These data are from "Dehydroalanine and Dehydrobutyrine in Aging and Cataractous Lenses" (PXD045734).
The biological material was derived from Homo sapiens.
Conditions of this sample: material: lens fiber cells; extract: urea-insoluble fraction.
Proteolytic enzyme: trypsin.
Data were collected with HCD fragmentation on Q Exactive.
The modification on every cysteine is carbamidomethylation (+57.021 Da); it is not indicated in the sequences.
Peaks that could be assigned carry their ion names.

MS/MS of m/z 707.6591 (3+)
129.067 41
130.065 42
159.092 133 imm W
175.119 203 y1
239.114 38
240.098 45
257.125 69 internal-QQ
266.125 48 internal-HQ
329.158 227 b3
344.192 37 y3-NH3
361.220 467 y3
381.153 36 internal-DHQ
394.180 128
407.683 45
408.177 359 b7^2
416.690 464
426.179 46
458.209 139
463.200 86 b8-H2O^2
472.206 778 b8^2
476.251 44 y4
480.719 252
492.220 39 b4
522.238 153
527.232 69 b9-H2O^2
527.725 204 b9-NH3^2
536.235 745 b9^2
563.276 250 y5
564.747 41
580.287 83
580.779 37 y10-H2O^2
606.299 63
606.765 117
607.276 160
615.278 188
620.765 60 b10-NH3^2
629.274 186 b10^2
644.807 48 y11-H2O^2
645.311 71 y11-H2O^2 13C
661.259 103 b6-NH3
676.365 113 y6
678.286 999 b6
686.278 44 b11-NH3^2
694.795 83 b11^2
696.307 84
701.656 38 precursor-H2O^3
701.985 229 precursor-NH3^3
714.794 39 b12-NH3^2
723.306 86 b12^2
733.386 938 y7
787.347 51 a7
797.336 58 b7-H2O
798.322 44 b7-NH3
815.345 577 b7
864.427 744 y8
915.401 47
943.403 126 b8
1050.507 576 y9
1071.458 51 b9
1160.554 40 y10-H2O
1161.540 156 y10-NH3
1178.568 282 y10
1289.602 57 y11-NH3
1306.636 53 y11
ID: RGDYADHQQWMGLSDSVR [99%]
Modified residues: none | Molecular formula: C89H133N29O30S | Precursor mass error: +2.9 ppm | Bond coverage: 13 of 17 | Protein match: Gamma-crystallin D (CRYGD, P07320) | Protein's organism: Homo sapiens | Precursor neutral mass: 2119.955 Da | Order taken from the database: R1-D3, A5-D6, S16-V17